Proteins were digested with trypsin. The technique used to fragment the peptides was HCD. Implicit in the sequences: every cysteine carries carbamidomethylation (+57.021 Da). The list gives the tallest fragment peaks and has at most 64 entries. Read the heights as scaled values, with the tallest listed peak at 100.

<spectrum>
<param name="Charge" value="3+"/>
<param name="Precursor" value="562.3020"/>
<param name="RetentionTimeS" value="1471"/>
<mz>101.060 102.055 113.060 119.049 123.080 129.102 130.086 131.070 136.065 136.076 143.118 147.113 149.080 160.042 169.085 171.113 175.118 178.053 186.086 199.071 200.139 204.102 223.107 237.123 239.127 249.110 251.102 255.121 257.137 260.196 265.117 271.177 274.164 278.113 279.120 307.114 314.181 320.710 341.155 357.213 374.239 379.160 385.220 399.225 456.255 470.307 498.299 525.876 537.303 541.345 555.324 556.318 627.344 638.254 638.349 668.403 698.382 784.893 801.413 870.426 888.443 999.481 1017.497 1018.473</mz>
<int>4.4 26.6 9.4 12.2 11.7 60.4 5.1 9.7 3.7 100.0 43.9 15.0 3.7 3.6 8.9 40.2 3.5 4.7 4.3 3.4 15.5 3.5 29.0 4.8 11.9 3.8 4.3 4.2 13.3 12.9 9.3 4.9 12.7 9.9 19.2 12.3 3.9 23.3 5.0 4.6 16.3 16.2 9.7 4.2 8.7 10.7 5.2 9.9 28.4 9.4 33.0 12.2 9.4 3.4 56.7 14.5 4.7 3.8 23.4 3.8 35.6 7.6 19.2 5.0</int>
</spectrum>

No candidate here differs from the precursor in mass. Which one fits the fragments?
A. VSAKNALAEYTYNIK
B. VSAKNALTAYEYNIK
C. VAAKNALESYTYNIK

C fits best. Matches (b and y ions) = 6 for A, 4 for B and 11 for C.

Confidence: confident
Ions assigned: 147.113: y1 +K, 260.196: y2 +I, 374.239: y3 +N, 537.303: y4 +Y, 638.349: y5 +T, 801.413: y6 +Y, 888.443: y7 +S, 171.113: b2 +VA, 555.324: b6, 668.403: b7 +L, 399.225: b8^2 +E, 129.102: y1-H2O, 130.086: y1-NH3, 357.213: y3-NH3, 870.426: y7-H2O, 999.481: y8-H2O, 784.893: y14-NH3^2, 143.118: a2, 186.086: NA internal, 200.139: AK internal, 223.107: SY-CO internal, 237.123: YT-CO internal, 251.102: SY internal, 265.117: YT internal, 271.177: AAK internal, 278.113: YN internal, 314.181: AKN internal, 379.160: TYN internal, 385.220: AAKN internal, 102.055: immonium E, 136.076: immonium Y